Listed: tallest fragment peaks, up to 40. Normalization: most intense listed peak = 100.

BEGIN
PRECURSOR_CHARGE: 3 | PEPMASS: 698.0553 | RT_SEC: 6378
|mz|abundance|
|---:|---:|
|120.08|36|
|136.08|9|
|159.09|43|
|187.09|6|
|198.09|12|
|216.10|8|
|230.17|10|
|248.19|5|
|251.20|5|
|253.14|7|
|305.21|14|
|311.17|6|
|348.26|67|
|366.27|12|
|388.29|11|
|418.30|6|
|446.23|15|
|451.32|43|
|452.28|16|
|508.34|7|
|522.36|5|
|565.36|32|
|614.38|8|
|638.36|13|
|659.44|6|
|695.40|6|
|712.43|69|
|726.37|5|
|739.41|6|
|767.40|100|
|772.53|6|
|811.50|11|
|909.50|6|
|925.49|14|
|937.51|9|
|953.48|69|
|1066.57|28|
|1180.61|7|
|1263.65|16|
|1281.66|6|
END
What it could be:
1. (+304.21)-FWEWLNTVFNK(+304.21), probability 99%
Mods: a TMTpro tag on the N-terminus and a TMTpro tag on K11; Chemical formula: C90[13C]14H148N18[15N]4O23; Theoretical neutral mass: 2091.1439 Da; Intensity explained: 72%; Cleavages seen: 10 of 10; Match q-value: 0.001; Protein match: ATP synthase subunit s, mitochondrial (Dmac2l, Q5XIM4); Location: 26-36
Peaks accounted for:
| m/z | ion |
|---|---|
| 120.08 | immonium F |
| 159.09 | immonium W |
| 198.09 | internal NT-H2O |
| 216.10 | internal NT |
| 305.21 | tag ion |
| 451.32 | y_1 |
| 452.28 | b_1 |
| 565.36 | y_2 |
| 638.36 | b_2 |
| 695.40 | y_3-NH3 |
| 712.43 | y_3 |
| 739.41 | a_3 |
| 767.40 | b_3 |
| 811.50 | y_4 |
| 925.49 | a_4 |
| 953.48 | b_4 |
| 1066.57 | b_5 |
| 1180.61 | b_6 |
| 1263.65 | b_7-H2O |
| 1281.66 | b_7 |

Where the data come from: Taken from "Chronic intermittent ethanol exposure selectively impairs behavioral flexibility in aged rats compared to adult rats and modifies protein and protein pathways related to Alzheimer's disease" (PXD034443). Material from Rattus norvegicus was analysed. Recorded for this sample: material: hippocampus; time: young adult (8 weeks old at start); tmt mix: ethanol gavage and water gavage rats; fraction: 12. Protein digestion was performed with trypsin. Analysis was carried out on Q Exactive HF.